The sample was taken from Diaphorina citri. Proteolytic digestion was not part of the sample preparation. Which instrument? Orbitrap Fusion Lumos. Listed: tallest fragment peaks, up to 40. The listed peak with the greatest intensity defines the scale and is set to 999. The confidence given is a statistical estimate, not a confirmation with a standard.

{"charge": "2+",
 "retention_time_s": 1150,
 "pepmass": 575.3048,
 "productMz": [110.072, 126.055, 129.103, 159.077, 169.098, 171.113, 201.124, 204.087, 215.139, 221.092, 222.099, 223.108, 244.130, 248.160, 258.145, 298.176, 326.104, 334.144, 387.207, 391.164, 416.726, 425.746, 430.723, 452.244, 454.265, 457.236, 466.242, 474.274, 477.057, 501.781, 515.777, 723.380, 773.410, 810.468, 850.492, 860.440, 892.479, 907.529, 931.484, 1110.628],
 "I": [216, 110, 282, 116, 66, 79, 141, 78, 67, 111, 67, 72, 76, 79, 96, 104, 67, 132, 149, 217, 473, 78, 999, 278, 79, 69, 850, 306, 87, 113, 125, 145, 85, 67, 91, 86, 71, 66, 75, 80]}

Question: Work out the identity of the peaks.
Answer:
m/z 159.077: b2
m/z 258.145: b3
m/z 723.380: b8
m/z 860.440: b9
m/z 430.723: b9 2+
m/z 931.484: b10
m/z 466.242: b10 2+
m/z 515.777: b11 2+
m/z 201.124: y2-H2O
m/z 457.236: b10-H2O 2+
m/z 171.113: internal AV
m/z 215.139: internal TI
m/z 110.072: imm H

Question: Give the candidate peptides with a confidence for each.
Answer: SAVGHTIGHAVT (prob. 99%)

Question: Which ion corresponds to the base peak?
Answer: What appears at m/z 430.723 is b9 2+, namely the first 9 residues (SAVGHTIGH), charge 2+.

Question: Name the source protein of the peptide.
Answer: Coiled-coil-helix-coiled-coil-helix domain-containing protein 10, mitochondrial isoform X2 (LOC103518194, A0A3Q0JBJ3), residues 68 to 79.